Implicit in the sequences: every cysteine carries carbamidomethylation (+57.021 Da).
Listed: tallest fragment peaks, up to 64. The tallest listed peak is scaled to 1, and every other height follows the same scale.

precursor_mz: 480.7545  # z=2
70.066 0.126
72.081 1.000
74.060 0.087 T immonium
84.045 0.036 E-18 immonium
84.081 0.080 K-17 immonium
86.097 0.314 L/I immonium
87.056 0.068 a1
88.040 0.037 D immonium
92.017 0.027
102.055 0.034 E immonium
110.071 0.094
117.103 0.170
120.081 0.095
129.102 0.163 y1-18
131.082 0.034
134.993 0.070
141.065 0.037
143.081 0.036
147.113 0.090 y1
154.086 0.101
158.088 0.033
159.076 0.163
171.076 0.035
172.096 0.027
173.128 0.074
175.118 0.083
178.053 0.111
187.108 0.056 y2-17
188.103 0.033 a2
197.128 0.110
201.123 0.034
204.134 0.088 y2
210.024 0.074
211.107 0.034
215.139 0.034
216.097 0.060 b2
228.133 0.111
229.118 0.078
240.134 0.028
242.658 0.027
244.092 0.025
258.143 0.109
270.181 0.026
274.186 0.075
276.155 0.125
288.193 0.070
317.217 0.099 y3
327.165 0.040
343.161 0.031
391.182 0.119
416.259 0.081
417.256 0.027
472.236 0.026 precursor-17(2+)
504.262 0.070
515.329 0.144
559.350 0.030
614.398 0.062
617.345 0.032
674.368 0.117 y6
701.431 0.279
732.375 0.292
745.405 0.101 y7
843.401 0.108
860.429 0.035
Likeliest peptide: NTADEILGK [95%]
Calculated monoisotopic mass: 959.4924 Da; Precursor error: +2.2 ppm; Intensity explained: 24%; Taxon: Amycolatopsis mediterranei; Observed mass: 959.494 Da; Order not fixed by the main ion series: N1-T2, D4-I6
Probable second peptide in the scan: VQDLLDEK [z=2] - b2 228.133, y2 276.155, b3 343.161, y3 391.182, y4 504.262, y5 617.345, y6 732.375, y7 860.429

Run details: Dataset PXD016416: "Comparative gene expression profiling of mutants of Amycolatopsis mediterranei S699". The sample was obtained from Amycolatopsis mediterranei S699. Sample conditions: material: cells. Digestion protease: trypsin. The experiment used Q Exactive as its mass spectrometer.